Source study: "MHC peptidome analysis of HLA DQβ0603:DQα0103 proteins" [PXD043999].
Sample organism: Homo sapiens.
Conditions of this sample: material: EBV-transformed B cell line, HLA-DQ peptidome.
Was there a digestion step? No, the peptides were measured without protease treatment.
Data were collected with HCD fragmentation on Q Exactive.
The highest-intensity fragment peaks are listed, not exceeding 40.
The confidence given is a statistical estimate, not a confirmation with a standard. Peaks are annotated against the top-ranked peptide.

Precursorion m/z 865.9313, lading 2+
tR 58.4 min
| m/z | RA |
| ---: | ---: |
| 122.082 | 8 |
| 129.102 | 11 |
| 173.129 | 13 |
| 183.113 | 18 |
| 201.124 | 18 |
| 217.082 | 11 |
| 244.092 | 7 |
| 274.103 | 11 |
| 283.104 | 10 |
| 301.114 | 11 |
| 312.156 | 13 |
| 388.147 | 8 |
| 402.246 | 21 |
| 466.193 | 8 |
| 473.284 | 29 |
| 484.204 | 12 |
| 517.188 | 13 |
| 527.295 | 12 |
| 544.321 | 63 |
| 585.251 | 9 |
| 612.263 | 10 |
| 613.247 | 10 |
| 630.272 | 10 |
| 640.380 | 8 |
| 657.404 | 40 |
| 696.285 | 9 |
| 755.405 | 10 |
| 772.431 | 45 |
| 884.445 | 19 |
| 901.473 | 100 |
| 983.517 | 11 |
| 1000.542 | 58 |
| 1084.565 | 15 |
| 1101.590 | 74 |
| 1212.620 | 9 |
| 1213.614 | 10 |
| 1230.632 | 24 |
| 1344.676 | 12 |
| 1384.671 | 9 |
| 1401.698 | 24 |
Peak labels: 402.246 (y3+); 473.284 (y4+); 544.321 (y5+); 657.404 (y6+); 772.431 (y7+); 901.473 (y8+); 1000.542 (y9+); 1101.590 (y10+); 1230.632 (y11+); 1344.676 (y12+); 1401.698 (y13+); 201.124 (b2+); 630.272 (b6+); 527.295 (y5-NH3+); 640.380 (y6-NH3+); 755.405 (y7-NH3+); 884.445 (y8-NH3+); 983.517 (y9-NH3+); 1084.565 (y10-NH3+); 1212.620 (y11-H2O+); 1213.614 (y11-NH3+); 1384.671 (y13-NH3+); 183.113 (b2-H2O+); 312.156 (b3-H2O+); 484.204 (b5-NH3+); 612.263 (b6-H2O+); 613.247 (b6-NH3+); 173.129 (a2+); 217.082 (internal SE); 244.092 (internal NE); 274.103 (internal SEG); 283.104 (internal EGN-H2O); 301.114 (internal EGN); 388.147 (internal SEGN)
Assignment: ISEGNETVEDIAARLN, probability 99%
Calculated monoisotopic mass: 1729.8483 Da
Explained intensity: 93%
Precursor neutral mass: 1729.848 Da